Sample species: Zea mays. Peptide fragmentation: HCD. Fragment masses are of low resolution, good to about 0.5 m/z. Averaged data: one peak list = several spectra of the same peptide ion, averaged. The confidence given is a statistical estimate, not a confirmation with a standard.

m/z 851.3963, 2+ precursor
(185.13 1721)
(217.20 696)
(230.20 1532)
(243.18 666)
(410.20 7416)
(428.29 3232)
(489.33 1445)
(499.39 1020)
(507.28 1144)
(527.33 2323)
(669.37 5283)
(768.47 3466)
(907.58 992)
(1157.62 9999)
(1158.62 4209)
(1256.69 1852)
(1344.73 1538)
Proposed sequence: ETQSVIFEVYDEDK
ID confidence: 90%
Chemical formula: C75H112N16O29
Calculated mass: 1700.7781 Da
Bond coverage: 4 of 13
Order taken from the database: E1-S4, I6-E8, Y10-K14
Peak annotations: b4-18 (428.29), y4-17 (489.33), b5-18 (527.33), y5 (669.37), y6 (768.47), y9 (1157.62), y9 iso1 (1158.62), y10 (1256.69)